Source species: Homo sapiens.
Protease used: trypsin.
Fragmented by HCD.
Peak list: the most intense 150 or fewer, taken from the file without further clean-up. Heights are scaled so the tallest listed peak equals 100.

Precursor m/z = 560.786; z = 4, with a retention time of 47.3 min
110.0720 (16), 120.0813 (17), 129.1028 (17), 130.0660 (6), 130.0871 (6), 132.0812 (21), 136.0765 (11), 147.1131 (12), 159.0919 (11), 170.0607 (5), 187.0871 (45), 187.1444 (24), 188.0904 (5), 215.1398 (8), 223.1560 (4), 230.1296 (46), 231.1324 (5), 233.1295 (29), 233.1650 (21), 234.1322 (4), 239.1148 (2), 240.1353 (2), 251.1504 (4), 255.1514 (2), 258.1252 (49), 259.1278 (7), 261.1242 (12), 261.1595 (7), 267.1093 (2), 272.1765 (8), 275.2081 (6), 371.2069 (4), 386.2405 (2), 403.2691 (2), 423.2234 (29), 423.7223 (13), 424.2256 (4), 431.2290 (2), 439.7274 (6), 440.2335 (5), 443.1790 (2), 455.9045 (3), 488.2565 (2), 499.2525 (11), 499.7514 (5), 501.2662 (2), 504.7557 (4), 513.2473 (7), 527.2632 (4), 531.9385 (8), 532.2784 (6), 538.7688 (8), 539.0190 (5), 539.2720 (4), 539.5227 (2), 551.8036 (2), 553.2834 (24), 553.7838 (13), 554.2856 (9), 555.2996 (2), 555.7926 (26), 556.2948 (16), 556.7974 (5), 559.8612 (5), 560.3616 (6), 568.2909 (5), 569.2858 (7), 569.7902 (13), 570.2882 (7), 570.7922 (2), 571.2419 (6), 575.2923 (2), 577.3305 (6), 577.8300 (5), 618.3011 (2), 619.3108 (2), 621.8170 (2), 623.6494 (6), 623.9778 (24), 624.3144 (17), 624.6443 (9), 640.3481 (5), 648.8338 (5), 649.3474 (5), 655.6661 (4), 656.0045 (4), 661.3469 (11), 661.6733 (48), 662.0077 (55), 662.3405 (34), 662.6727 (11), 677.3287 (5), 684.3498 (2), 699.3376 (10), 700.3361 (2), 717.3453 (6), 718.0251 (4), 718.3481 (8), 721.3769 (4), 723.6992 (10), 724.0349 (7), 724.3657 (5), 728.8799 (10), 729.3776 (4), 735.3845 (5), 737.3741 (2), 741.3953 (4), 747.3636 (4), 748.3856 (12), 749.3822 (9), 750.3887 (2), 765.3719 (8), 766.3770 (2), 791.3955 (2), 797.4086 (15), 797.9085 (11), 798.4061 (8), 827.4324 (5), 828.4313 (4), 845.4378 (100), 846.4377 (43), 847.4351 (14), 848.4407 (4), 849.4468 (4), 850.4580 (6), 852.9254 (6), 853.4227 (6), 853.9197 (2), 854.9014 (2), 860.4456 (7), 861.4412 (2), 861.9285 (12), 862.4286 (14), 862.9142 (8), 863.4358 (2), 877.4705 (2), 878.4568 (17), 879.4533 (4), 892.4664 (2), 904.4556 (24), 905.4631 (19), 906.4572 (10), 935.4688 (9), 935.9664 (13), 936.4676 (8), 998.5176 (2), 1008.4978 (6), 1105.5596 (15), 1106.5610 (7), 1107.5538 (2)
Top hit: AWLFQ[Deamidated]HLTHPYPSEEQKK (prob. 0.99)
Modifications: deamidation on Q5
Calculated mass: 2239.1062 Da
Bonds covered: 16 of 17
Neutral mass: 2239.115 Da
Peak labels: 147.1131 y_1+, 275.2081 y_2+, 403.2691 y_3+, 661.3469 y_5+, 748.3856 y_6+, 845.4378 y_7+, 423.2234 y_7++, 1008.4978 y_8+, 504.7557 y_8++, 1105.5596 y_9+, 553.2834 y_9++, 621.8170 y_10++, 728.8799 y_12++, 797.4086 y_13++, 531.9385 y_13+++, 861.9285 y_14++, 935.4688 y_15++, 623.9778 y_15+++, 661.6733 y_16+++, 723.6992 y_17+++, 258.1252 b_2+, 371.2069 b_3+, 998.5176 b_8+, 568.2909 b_9++, 527.2632 b_13+++, 854.9014 b_14++, 129.1028 y_1-H2O+, 130.0871 y_1-NH3+, 386.2405 y_3-NH3+, 827.4324 y_7-H2O+, 852.9254 y_14-H2O++, 230.1296 a_2+, 187.1444 internal-LT-CO, 215.1398 internal-LT, 223.1560 internal-HL-CO, 233.1295 internal-PY-CO, 233.1650 internal-LF-CO, 239.1148 internal-TH, 251.1504 internal-HL, 261.1242 internal-PY, 261.1595 internal-LF, 267.1093 internal-Q[Deamidated]H, 443.1790 internal-PSEE, 571.2419 internal-PSEEQ, 699.3376 internal-PSEEQK, 110.0720 H immonium, 120.0813 F immonium, 136.0765 Y immonium, 159.0919 W immonium, 231.1324 a_2+ isotope, 234.1322 internal-PY-CO isotope, 259.1278 b_2+ isotope, 423.7223 y_7++ isotope, 424.2256 y_7++ 2nd isotope, 553.7838 y_9++ isotope, 554.2856 y_9++ 2nd isotope, 624.3144 y_15+++ isotope, 624.6443 y_15+++ 2nd isotope, 662.0077 y_16+++ isotope, 662.3405 y_16+++ 2nd isotope, 662.6727 y_16+++ 3rd isotope, 700.3361 internal-PSEEQK isotope, 724.0349 y_17+++ isotope, 724.3657 y_17+++ 2nd isotope, 729.3776 y_12++ isotope, 749.3822 y_6+ isotope, 750.3887 y_6+ 2nd isotope, 797.9085 y_13++ isotope, 798.4061 y_13++ 2nd isotope, 828.4313 y_7-H2O+ isotope, 846.4377 y_7+ isotope, 847.4351 y_7+ 2nd isotope, 848.4407 y_7+ 3rd isotope, 853.4227 y_14-H2O++ isotope, 853.9197 y_14-H2O++ 2nd isotope, 862.4286 y_14++ isotope, 935.9664 y_15++ isotope, 936.4676 y_15++ 2nd isotope, 1106.5610 y_9+ isotope